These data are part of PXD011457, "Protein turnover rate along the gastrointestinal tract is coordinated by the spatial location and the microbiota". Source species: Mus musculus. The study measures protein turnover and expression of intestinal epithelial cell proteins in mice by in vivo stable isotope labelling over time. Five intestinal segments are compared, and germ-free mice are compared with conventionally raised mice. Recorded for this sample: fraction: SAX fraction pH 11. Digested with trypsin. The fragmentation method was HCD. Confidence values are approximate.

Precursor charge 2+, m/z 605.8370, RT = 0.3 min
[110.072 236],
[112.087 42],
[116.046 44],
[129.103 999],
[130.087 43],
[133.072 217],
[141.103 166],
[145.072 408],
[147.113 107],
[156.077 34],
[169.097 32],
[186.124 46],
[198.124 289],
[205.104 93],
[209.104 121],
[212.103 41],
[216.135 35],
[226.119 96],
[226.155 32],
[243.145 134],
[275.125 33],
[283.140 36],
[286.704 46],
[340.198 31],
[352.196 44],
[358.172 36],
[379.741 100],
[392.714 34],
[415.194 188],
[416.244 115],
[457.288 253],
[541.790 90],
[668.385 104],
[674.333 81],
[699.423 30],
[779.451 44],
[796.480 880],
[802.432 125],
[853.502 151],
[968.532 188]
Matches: {"[Carbamidomethyl]-GKGDPNKPRGK": "tentative, 60%", "GK[Carbamidomethyl]GDPNKPRGK": "doubtful, 10%"}
Matched peaks (best match): 112.087 is immonium R-17; 129.103 is y1-18; 130.087 is y1-17; 147.113 is y1; 186.124 is y2-18; 226.119 is b2-17; 243.145 is b2; 283.140 is b3-17; 340.198 is PNK internal; 415.194 is b4; 457.288 is y4; 699.423 is y6; 779.451 is y7-17; 796.480 is y7; 968.532 is y9